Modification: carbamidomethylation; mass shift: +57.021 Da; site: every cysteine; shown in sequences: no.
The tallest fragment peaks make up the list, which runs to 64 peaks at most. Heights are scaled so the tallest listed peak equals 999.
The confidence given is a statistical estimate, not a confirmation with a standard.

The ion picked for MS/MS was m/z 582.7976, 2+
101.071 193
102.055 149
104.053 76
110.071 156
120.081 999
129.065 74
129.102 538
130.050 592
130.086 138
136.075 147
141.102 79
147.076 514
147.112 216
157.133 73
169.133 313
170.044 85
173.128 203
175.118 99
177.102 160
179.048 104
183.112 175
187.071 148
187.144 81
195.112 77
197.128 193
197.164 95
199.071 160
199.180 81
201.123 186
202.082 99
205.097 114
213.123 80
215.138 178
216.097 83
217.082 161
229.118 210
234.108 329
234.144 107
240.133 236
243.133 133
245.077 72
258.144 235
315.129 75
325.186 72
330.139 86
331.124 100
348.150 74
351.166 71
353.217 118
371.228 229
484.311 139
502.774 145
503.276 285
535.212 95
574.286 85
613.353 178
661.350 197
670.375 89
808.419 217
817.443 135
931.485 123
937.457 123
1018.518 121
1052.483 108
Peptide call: KEILEGFNSQ - 0.99
Elemental formula: C51H81N13O18; Monoisotopic mass: 1163.5823 Da; Explained intensity: 54%; Bond coverage: 8 of 9; Observed mass: 1163.581 Da; Order not fixed by the main ion series: K1-E2
Peak labels: 101.071 is immonium Q, 102.055 is immonium E, 120.081 is immonium F, 129.065 is y(1)-H2O, 130.050 is y(1)-NH3, 147.076 is y(1), 177.102 is internal GF-CO, 187.071 is internal EG, 202.082 is internal NS, 205.097 is internal GF, 215.138 is internal EI-CO, 216.097 is y(2)-H2O, 217.082 is y(2)-NH3, 234.108 is y(2), 240.133 is b(2)-H2O, 243.133 is internal EI, 258.144 is b(2), 330.139 is y(3)-H2O, 331.124 is y(3)-NH3, 348.150 is y(3), 353.217 is b(3)-H2O, 371.228 is b(3), 484.311 is b(4), 535.212 is y(5)-NH3, 574.286 is prec-NH3 2+, 613.353 is b(5), 670.375 is b(6), 817.443 is b(7), 931.485 is b(8), 1018.518 is b(9)

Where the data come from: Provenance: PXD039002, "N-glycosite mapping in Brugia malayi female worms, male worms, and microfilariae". Taxon: Brugia malayi. Sample details: material: microfilariae; time: microfilariae; treatment: PNGase F deglycosylation in 18O water; extract: total tryptic peptides (no enrichment). Proteolysis: trypsin. Fragmentation by HCD; spectra measured on Q Exactive.